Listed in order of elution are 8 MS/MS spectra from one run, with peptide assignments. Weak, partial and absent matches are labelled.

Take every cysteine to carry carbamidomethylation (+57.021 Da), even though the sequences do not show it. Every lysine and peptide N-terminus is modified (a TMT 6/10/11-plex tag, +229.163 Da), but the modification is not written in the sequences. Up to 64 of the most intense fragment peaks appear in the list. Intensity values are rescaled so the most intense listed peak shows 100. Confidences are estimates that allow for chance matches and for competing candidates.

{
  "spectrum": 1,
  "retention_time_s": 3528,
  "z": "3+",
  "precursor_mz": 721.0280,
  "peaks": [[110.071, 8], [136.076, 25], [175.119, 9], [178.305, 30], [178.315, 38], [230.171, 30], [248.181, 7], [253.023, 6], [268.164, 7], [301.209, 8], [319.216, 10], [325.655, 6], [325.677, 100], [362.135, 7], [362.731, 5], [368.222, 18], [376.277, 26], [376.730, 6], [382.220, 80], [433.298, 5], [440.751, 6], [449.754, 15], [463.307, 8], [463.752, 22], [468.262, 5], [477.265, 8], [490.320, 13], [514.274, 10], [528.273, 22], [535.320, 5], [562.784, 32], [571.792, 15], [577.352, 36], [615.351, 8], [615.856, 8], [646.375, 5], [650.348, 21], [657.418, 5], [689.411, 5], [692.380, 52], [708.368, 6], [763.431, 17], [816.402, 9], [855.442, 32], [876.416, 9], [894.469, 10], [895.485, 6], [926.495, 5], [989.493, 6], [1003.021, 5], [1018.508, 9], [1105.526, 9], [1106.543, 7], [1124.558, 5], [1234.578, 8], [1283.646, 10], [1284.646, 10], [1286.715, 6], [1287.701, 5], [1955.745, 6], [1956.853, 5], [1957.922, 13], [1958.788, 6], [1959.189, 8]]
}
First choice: APHDLYESYYN[+0.9840]SNK with an M+1 precursor (0.90)
Chemical formula: C92[13C]8H144N20[15N]2O31
Residues the ladder does not order: P2-H3
Peak assignments: 325.677: b4++, 382.220: b5++, 692.380: y4, 577.352: y3, 855.442: y5, 562.784: b8-H2O++, 230.171: whole tag, 376.277: y1, 136.076: imm Y, 528.273: b7++, 463.752: b6++, 650.348: b4, 763.431: b5, 571.792: b8++, 490.320: y2, 1018.508: y6, 1234.578: y8, 301.209: b1, 110.071: imm H, 268.164: b3++, 1124.558: b8-H2O, 926.495: b6, 535.320: b3

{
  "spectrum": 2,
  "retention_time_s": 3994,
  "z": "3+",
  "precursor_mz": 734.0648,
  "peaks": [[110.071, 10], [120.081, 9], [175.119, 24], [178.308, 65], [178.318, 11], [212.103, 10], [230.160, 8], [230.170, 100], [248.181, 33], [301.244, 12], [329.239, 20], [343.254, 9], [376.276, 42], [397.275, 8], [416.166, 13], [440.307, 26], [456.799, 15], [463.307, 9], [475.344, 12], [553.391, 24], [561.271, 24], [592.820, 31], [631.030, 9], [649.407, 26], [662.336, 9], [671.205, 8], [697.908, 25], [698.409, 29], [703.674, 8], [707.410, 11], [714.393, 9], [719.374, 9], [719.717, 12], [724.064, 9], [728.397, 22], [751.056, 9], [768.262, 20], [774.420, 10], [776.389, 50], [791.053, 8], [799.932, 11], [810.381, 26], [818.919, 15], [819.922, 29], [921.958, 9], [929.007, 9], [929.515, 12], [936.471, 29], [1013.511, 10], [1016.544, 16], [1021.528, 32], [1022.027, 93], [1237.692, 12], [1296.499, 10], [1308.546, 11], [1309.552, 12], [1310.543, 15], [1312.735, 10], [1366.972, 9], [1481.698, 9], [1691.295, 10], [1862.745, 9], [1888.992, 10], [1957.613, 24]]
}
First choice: VSGETAIESPTIDVSSK plus a sodium ion in place of a proton (+21.982 Da), site not determined (0.40)
Peak assignments: 230.170: whole tag, 376.276: y1, 592.820: y9++, 936.471: y16++, 649.407: y4, 329.239: b1, 1016.544: b8, 301.244: a1, 799.932: y13++, 774.420: b6, 463.307: y2

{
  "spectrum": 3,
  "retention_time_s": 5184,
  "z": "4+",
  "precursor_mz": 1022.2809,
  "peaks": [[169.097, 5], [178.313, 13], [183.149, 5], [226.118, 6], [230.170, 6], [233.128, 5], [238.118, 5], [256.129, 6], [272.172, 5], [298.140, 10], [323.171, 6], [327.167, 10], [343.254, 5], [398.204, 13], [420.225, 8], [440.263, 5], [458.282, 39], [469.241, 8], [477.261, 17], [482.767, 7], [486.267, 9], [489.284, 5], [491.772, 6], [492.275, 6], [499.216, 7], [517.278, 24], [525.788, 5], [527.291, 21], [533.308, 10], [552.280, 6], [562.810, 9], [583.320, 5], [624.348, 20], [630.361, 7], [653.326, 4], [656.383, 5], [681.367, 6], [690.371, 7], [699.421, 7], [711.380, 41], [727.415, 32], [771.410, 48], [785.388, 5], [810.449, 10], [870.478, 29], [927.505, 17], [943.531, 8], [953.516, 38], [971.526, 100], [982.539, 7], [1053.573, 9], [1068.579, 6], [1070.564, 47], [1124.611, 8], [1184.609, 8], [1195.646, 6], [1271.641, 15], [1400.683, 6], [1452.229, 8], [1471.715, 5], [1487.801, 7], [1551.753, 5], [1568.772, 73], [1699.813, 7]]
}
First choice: LDPTDVTPPPPQPIPTGAAATTM[+15.9949]PAESNPYVSPSPAPR with an M+3 precursor (0.55); or LDPTDVTPPPPQP[+15.9949]IPTGAAATTMPAESNPYVSPSPAPR with an M+3 precursor (0.15); or LDPTDVTPPPPQPIP[+15.9949]TGAAATTMPAESNPYVSPSPAPR with an M+3 precursor (0.15)
Peak assignments (top candidate): 971.526: b7, 1568.772: y15, 771.410: b5, 1070.564: y10, 711.380: y7, 458.282: b2, 953.516: b7-H2O, 870.478: b6, 517.278: PPPPQ internal, 527.291: y5, 624.348: y6, 1271.641: y12, 398.204: PTGAA internal, 298.140: PAE internal, 533.308: PPQPI internal, 810.449: y8, 327.167: PTGA internal, 943.531: a7, 1184.609: y11, 469.241: PTGAAA internal, 420.225: PPPQ internal, 1487.801: b12, 499.216: PAESN internal, 630.361: PPPQPI internal, 1400.683: y13, 230.170: whole tag, 323.171: PPQ internal, 226.118: PQ internal, 1068.579: b8, 256.129: PTG internal, 272.172: y2, 238.118: PTG-H2O internal, 440.263: y4, 169.097: PA internal, 1471.715: y14, 656.383: b4, 343.254: b1, 1551.753: y15-NH3

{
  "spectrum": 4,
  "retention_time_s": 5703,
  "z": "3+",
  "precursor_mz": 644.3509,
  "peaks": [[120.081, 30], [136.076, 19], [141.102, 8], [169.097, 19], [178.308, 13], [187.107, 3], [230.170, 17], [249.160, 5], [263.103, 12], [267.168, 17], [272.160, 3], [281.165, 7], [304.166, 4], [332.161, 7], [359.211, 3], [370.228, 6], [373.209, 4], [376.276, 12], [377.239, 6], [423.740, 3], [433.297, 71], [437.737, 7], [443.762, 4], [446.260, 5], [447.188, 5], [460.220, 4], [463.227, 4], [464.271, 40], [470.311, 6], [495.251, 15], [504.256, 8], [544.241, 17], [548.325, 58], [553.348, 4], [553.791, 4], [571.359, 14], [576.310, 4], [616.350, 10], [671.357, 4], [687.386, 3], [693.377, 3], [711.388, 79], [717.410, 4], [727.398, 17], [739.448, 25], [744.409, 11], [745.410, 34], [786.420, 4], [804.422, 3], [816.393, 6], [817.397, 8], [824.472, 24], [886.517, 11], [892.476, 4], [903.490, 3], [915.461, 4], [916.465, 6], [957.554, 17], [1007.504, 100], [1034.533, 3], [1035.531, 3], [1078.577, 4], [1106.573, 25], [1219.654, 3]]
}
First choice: FSPPSFDVIYDGK with an M+1 precursor (0.99)
Chemical formula: C86[13C]8H138N16[15N]2O25
Residues the ladder does not order: P3-S5
Peak assignments: 1007.504: b7, 711.388: y4, 433.297: y2, 548.325: y3, 464.271: b2, 745.410: b5, 120.081: imm F, 1106.573: b8, 824.472: y5, 136.076: imm Y, 230.170: whole tag, 544.241: PPSFD internal, 727.398: b5-H2O, 376.276: y1, 263.103: FD internal, 332.161: PSF internal, 377.239: b1, 446.260: b2-H2O, 447.188: PSFD internal, 892.476: b6, 1078.577: a8, 717.410: a5, 693.377: y4-H2O, 1219.654: b9

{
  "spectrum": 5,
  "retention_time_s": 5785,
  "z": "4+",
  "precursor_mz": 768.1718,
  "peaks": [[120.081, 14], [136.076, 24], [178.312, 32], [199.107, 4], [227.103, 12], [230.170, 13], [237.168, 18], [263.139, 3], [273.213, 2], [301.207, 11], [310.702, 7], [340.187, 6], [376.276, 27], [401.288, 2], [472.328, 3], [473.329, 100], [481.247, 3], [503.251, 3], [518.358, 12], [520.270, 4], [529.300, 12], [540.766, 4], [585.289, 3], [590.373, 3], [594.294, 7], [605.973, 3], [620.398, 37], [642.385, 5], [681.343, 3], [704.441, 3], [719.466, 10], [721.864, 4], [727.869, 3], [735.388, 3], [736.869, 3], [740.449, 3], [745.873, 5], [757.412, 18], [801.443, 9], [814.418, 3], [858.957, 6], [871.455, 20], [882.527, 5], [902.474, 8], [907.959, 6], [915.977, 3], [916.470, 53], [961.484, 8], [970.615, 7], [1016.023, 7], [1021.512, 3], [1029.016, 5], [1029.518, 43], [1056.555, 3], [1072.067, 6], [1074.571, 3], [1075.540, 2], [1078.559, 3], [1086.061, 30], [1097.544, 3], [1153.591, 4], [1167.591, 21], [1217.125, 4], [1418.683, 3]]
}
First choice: APMIDNPEFKDDP[+15.9949]ELYVFPK with an M+1 precursor (0.65)
Peak assignments: 473.329: y2, 916.470: b12++, 620.398: y3, 376.276: y1, 136.076: imm Y, 871.455: b6, 237.168: y2++, 757.412: b5, 120.081: imm F, 230.170: whole tag, 529.300: b3, 227.103: PE internal, 301.207: b1, 719.466: y4, 801.443: b10++, 961.484: PEFKDD internal, 310.702: y3++, 858.957: b11++, 907.959: b12-NH3++, 882.527: y5, 642.385: b4, 199.107: PE-CO internal, 1097.544: b8, 263.139: YV internal, 735.388: FKDD internal, 273.213: a1

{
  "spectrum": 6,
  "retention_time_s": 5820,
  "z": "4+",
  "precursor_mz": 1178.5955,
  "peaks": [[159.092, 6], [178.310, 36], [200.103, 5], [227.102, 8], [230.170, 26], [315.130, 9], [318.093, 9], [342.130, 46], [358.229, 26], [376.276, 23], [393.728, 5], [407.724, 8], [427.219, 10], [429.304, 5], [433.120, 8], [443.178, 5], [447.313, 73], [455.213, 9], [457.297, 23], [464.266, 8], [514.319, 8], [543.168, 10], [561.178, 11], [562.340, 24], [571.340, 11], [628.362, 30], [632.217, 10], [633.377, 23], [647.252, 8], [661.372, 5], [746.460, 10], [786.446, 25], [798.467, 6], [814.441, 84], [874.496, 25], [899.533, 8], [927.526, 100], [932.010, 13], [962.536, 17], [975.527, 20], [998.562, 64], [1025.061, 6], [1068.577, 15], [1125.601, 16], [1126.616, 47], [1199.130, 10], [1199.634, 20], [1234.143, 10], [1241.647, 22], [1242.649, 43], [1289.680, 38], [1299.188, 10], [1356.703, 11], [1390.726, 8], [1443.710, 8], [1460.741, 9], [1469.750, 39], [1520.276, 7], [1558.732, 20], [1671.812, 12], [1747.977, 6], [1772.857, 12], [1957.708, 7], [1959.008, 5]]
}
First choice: QVGGGWLAQDSDDLTPEDISFNSVSDKTPTESELADAK with an M+1 precursor (0.99)
Chemical formula: C195[13C]12H324N47[15N]3O74
Residues the ladder does not order: S11-D12, P16-E17, P29-E31, S32-E33
Peak assignments: 927.526: b7, 814.441: b6, 447.313: y2, 998.562: b8, 1126.616: b9, 342.130: PED internal, 1242.649: y19++, 1469.750: y23++, 1289.680: y10, 628.362: b5, 230.170: whole tag, 358.229: b1, 874.496: y12++, 786.446: a6, 562.340: y3, 376.276: y1, 633.377: y4, 457.297: b2, 1241.647: b10, 1558.732: b13, 1199.634: y18++ M+1, 975.527: y14++, 962.536: y7, 1125.601: y17++, 1068.577: y16++, 932.010: y13++, 1671.812: b14, 1772.857: b15, 1356.703: y21++, 571.340: b4, 1234.143: y19-NH3++, 746.460: y5, 427.219: DLTP internal, 1299.188: y20++, 1199.130: y18++, 318.093: DSD internal, 1460.741: y23-H2O++, 315.130: AQD internal, 455.213: PEDI internal, 899.533: a7, 227.102: PE internal, 1443.710: b12, 1390.726: y11, 433.120: DSDD internal, 514.319: b3, 1520.276: y24++, 159.092: imm W, 1025.061: y15++, 1747.977: y12, 661.372: SDKT internal, 200.103: AQ internal, 429.304: a2, 443.178: TPED internal

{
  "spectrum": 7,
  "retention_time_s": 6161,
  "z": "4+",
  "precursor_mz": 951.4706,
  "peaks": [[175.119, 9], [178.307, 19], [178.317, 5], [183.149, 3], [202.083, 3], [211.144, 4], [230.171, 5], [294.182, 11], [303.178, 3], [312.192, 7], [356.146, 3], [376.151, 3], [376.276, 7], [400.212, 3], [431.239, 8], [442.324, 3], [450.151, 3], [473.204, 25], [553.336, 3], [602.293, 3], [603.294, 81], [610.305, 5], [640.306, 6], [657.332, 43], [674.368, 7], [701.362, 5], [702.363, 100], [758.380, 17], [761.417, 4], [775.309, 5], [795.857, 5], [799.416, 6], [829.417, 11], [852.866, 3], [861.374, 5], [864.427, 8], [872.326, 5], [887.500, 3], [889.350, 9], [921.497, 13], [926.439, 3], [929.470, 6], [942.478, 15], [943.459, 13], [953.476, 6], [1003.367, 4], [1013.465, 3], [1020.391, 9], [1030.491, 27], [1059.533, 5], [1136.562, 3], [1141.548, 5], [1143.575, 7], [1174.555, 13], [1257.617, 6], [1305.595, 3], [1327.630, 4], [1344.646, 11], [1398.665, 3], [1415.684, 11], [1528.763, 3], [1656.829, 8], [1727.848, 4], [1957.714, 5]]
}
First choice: GGSGDVPPYDMGNNMPLTIGALASNLSNATPEQQR with an M+1 precursor (0.99)
Chemical formula: C157[13C]4H258N45[15N]O56S2
Residues the ladder does not order: G1-D5, P8-Y9, G12-I19, G20-A21, P31-Q33
Peak assignments: 702.363: b6, 603.294: b5, 657.332: y5, 1030.491: y9, 473.204: PPYD internal, 758.380: y6, 1174.555: b10, 943.459: y8, 1344.646: y12, 1415.684: y13, 829.417: y7, 294.182: VPP internal, 175.119: y1, 1656.829: y16, 312.192: PLT internal, 674.368: a6, 1143.575: y10, 640.306: y5-NH3, 1257.617: y11, 799.416: b7, 1059.533: b9, 230.171: whole tag, 1327.630: y12-NH3, 211.144: PL internal, 303.178: y2, 1528.763: y14, 1013.465: y9-NH3, 1305.595: b11, 376.151: PYD internal, 553.336: PLTIGA internal, 183.149: PL-CO internal, 202.083: SN internal, 1398.665: y13-NH3, 926.439: y8-NH3

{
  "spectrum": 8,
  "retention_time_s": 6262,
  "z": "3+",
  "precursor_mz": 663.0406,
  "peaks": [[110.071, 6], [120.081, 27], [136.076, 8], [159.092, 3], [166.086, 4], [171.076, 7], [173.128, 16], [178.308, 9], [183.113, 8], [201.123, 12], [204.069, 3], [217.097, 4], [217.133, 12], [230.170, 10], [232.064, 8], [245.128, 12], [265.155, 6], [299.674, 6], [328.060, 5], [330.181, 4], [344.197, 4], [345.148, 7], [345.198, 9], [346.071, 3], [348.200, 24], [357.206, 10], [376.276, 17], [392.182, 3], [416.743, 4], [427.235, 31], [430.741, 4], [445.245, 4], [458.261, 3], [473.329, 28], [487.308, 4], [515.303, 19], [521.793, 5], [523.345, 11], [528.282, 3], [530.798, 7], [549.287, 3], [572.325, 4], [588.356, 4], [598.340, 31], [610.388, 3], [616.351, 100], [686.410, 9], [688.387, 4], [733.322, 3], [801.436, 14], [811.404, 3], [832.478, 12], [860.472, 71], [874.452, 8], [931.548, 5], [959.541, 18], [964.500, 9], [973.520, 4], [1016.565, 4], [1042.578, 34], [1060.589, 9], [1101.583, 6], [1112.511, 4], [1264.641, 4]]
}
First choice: VFPN[+0.9840]GEVQYLHPK (0.85)
Chemical formula: C88[13C]8H145N19[15N]2O24
Residues the ladder does not order: V1-N4, G5-E6
Peak assignments: 473.329: y2, 120.081: imm F, 376.276: y1, 230.170: whole tag, 136.076: imm Y, 874.452: b6, 1101.583: b8, 110.071: imm H, 688.387: b4, 973.520: b7, 1264.641: b9, 610.388: y3

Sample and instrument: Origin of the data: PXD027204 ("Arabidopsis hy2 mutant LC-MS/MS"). In terms of species, the sample is from Arabidopsis thaliana. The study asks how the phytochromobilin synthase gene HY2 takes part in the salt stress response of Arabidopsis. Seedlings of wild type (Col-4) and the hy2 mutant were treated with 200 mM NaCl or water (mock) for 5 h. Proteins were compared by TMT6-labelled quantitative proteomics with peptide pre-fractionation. Recorded for this sample: strain: Col-4; material: seedlings; genotype: wild type; medium: half-strength Murashige and Skoog, 1% sucrose, agar; fraction: 5. Enzyme: trypsin. Instrument: Orbitrap Fusion Lumos, HCD.